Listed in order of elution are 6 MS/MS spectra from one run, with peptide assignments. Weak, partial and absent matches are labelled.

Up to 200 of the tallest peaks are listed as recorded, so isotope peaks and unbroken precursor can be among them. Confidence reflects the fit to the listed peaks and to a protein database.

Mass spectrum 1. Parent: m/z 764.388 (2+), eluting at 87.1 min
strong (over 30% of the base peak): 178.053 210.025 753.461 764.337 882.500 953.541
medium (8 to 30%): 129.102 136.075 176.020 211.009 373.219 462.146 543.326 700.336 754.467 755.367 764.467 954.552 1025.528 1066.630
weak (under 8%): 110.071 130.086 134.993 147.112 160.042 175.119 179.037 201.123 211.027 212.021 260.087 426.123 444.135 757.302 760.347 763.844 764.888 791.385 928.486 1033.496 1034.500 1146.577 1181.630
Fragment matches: y3 at 373.219, y5 at 543.326, y7 at 753.461, y8 at 882.500, y9 at 953.541, y10 at 1066.630, b3 at 260.087, b5 at 462.146, b5-H2O at 444.135, b8-H2O at 757.302, y7 iso1 at 754.467, y9 iso1 at 954.552
Candidate: SGDSDLAEPIAVRPT
Confidence: 0.99
Elemental formula: C64H106N18O25
Bond coverage: 7 of 14
Specificity: one end was not made by the enzyme

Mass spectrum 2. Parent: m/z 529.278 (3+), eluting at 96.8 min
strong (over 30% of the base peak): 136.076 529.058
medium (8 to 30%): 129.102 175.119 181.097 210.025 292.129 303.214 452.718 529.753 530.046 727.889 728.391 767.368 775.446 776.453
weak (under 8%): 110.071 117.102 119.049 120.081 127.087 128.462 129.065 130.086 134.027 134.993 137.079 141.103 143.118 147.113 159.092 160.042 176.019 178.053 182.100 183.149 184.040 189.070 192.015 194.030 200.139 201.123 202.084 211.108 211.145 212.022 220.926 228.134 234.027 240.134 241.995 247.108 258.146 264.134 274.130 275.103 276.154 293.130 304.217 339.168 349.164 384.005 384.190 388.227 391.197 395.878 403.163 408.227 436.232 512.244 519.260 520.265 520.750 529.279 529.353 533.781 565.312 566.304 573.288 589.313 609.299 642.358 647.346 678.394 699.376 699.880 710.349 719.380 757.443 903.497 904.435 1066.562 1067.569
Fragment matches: y1 at 175.119, y2 at 303.214, y4 at 565.312, y5 at 678.394, y6 at 775.446, y6++ at 388.227, y7 at 903.497, y8 at 1066.562, y8++ at 533.781, y10++ at 647.346, b2 at 292.129, b3 at 391.197, b4 at 519.260, y6-H2O at 757.443, b2-NH3 at 275.103, a2 at 264.134, internal PL-CO at 183.149, internal QV-CO at 200.139, internal PL at 211.145, internal QV at 228.134, imm F at 120.081, imm Y at 136.076, imm Y iso1 at 137.079, b2 iso1 at 293.130, y2 iso1 at 304.217, b4 iso1 at 520.265, y6 iso1 at 776.453, y8 iso1 at 1067.569
Candidate: YQVQYQPLFDKR with an M+1 precursor
Confidence: 0.99
Elemental formula: C74H109N19O20
Bond coverage: 9 of 11

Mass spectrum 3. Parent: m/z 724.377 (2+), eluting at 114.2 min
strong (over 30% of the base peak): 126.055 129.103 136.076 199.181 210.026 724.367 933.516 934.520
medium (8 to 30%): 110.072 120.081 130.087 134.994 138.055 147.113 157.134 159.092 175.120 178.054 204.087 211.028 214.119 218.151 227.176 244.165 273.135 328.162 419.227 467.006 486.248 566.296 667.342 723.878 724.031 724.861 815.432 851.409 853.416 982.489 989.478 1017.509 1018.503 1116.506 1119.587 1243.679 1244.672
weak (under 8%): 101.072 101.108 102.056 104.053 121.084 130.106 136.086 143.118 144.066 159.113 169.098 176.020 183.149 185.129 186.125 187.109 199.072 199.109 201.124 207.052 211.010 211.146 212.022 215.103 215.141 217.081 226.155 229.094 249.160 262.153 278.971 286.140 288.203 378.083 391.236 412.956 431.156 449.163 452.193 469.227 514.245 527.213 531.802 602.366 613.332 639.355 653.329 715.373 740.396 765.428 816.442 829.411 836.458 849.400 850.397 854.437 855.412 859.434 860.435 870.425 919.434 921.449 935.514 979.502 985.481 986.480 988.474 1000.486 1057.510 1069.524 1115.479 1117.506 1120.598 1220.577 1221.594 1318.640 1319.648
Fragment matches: y1 at 175.120, y2 at 262.153, y5 at 602.366, y6 at 765.428, y7 at 836.458, y8 at 933.516, y9 at 1119.587, b2 at 214.119, b3 at 328.162, b4 at 514.245, b9-NH3 at 1069.524, a2 at 186.125, a4 at 486.248, parent-NH3++ at 715.373, parent++ at 723.878, imm Q at 101.072, imm Y at 136.076, imm W at 159.092, y8 iso1 at 934.520, y9 iso1 at 1120.598
Candidate: VNNWPAYQLVSR with an M+1 precursor
Confidence: 0.99
Elemental formula: C66H99N19O18
Bond coverage: 8 of 11

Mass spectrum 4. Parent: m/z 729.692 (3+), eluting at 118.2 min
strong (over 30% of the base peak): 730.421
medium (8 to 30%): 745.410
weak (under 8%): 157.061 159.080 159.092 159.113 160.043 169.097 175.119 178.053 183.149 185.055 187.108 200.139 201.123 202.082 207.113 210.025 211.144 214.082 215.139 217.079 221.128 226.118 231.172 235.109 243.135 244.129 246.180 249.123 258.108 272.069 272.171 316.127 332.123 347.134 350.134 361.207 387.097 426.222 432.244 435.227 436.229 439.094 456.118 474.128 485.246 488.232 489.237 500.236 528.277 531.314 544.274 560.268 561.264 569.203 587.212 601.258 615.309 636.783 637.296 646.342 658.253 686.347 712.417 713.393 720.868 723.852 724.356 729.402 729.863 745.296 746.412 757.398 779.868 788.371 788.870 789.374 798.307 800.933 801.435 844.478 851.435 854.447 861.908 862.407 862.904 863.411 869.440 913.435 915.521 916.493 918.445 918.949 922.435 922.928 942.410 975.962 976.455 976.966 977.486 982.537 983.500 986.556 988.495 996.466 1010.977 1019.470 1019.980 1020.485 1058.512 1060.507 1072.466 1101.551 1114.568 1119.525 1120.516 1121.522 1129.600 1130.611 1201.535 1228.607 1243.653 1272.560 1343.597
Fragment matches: y2 at 246.180, y3 at 361.207, y4 at 432.244, y5 at 531.314, y6 at 646.342, y7 at 745.410, y8 at 844.478, y9 at 915.521, y10 at 986.556, y12 at 1243.653, y16++ at 800.933, b2 at 272.069, b3 at 387.097, b4 at 474.128, b5 at 587.212, b6 at 658.253, b7 at 745.296, b10 at 1072.466, b11 at 1201.535, b11++ at 601.258, b12 at 1272.560, b12++ at 636.783, b13 at 1343.597, y14-NH3++ at 713.393, b4-H2O at 456.118, b5-H2O at 569.203, b8-H2O at 798.307, y7 iso1 at 746.412, y16++ iso1 at 801.435
Candidate: C(+57.02)Q(-17.03)DSLASAKQEAAVVDVADVK
Confidence: 0.75
Other contenders: anything else (confidence 0.25)

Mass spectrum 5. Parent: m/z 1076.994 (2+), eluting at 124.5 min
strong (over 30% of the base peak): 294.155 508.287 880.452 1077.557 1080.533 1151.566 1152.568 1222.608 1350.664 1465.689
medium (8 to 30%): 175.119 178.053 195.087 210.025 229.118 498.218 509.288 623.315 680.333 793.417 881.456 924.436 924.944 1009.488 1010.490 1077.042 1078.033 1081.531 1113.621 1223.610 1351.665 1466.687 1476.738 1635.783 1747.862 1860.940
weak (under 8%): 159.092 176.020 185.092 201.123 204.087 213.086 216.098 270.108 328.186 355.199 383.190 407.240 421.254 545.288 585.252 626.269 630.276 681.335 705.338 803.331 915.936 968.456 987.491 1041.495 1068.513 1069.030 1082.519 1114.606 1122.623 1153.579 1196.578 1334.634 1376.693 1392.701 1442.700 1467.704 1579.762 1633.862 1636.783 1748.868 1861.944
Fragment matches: y1 at 175.119, y3 at 421.254, y4 at 508.287, y5 at 623.315, y6 at 680.333, y7 at 793.417, y8 at 880.452, y9 at 1009.488, y10 at 1080.533, y11 at 1151.566, y12 at 1222.608, y13 at 1350.664, y14 at 1465.689, y16 at 1635.783, y18++ at 924.436, b8 at 803.331, y18-NH3++ at 915.936, internal SP at 185.092, internal SL at 201.123, internal PD at 213.086, internal LD at 229.118, internal PDG at 270.108, internal PDGL at 383.190, internal PDGLD at 498.218, y4 iso1 at 509.288, y6 iso1 at 681.335, y8 iso1 at 881.456, y18++ iso1 at 924.944, y9 iso1 at 1010.490, y10 iso1 at 1081.531, y11 iso1 at 1152.568, y11 iso2 at 1153.579, y12 iso1 at 1223.610, y13 iso1 at 1351.665, y14 iso1 at 1466.687, y16 iso1 at 1636.783
Candidate: MSSPDGLDQAAAESLGN(+0.98)SFVR
Confidence: 0.99
Elemental formula: C89H141N25O35S
Bond coverage: 15 of 20

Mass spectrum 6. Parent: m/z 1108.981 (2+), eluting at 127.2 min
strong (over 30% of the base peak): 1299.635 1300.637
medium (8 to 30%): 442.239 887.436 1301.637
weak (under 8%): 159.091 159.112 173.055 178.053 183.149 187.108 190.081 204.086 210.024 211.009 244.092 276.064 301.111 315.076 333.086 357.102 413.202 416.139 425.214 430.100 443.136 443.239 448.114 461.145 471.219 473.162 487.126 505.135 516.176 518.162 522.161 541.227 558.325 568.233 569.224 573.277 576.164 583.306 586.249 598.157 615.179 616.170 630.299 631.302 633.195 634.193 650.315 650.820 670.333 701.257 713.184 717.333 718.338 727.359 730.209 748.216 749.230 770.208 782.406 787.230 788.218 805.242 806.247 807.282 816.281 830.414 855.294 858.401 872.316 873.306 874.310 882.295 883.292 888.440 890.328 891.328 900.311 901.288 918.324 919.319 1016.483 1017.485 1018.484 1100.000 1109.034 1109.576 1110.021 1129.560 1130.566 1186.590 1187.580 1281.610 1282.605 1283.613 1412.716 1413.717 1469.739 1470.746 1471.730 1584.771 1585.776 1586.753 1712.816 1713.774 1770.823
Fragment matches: y4 at 442.239, y5 at 573.277, y6 at 630.299, y7 at 717.333, y8 at 830.414, y9 at 887.436, y10 at 1016.483, y11 at 1129.560, y12 at 1186.590, y13 at 1299.635, y13++ at 650.315, y14 at 1412.716, y15 at 1469.739, y16 at 1584.771, y17 at 1712.816, b2 at 173.055, b3 at 333.086, b4 at 448.114, b5 at 505.135, b6 at 633.195, b7 at 748.216, b8 at 805.242, b9 at 918.324, y4-NH3 at 425.214, y13-H2O at 1281.610, b3-H2O at 315.076, b4-H2O at 430.100, b5-H2O at 487.126, b6-H2O at 615.179, b6-NH3 at 616.170, b7-H2O at 730.209, b8-H2O at 787.230, b8-NH3 at 788.218, b9-H2O at 900.311, b9-NH3 at 901.288, a9 at 890.328, internal QD at 244.092, internal C(+57.02)D at 276.064, internal DGQ at 301.111, internal P(+15.99)GLE at 413.202, internal DGQD at 416.139, internal C(+57.02)DGQ at 461.145, internal P(+15.99)GLEGL at 583.306, y4 iso1 at 443.239, y6 iso1 at 631.302, b6 iso1 at 634.193, y13++ iso1 at 650.820, y7 iso1 at 718.338, b8 iso1 at 806.247, y9 iso1 at 888.440, a9 iso1 at 891.328, b9 iso1 at 919.319, y10 iso1 at 1017.485, y10 iso2 at 1018.484, y11 iso1 at 1130.566, y13-H2O iso1 at 1282.605, y13-H2O iso2 at 1283.613, y13 iso1 at 1300.637, y13 iso2 at 1301.637, y14 iso1 at 1413.717, y15 iso1 at 1470.746, y16 iso1 at 1585.776
Candidate: DGC(+57.02)DGQDGIP(+15.99)GLEGLSGMP(+15.99)GPR
Confidence: 0.70
Other contenders: anything else (confidence 0.30)

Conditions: The sample is from Drosophila melanogaster. Digestion: trypsin. Data were collected on Q Exactive.